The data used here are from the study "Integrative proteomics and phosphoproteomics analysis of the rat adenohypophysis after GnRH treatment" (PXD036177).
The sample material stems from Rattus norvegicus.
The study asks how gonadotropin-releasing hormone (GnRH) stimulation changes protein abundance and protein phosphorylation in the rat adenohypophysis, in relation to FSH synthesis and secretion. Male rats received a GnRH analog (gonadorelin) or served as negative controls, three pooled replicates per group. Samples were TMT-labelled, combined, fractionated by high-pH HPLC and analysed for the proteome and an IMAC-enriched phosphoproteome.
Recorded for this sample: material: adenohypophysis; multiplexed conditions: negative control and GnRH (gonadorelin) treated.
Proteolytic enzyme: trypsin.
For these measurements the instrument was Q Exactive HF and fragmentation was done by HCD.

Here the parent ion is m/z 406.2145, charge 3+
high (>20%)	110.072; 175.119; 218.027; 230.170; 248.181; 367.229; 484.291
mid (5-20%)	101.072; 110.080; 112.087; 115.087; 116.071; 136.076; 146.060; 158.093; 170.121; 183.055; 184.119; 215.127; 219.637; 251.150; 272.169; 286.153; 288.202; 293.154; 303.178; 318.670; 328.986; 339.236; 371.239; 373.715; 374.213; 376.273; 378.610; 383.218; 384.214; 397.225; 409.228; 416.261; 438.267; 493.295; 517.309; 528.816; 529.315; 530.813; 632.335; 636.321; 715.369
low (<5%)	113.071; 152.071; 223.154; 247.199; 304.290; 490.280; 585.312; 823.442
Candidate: [+229.1629]-HAM[+15.9949]DTLQR (0.99)
Modified residues: a TMT 6/10/11-plex tag on the N-terminus and oxidation on M3
Formula: C47[13C]4H86N15[15N]O16S
Monoisotopic mass: 1215.6233 Da
Mass error: -1.3 ppm
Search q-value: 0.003
Organism: Rattus norvegicus
Neutral mass: 1215.622 Da
Specificity: one end was not made by the enzyme
Stretches of unproven order: none
Interpreted peaks:
101.072	Q immonium
110.072	H immonium
112.087	R-NH3 immonium
158.093	y1-NH3
175.119	y1
184.119	b1²⁺
219.637	b2²⁺
230.170	whole tag
286.153	y2-NH3
293.154	b3²⁺
303.178	y2
339.236	a1
367.229	b1
416.261	y3
438.267	b2
517.309	y4
632.335	y5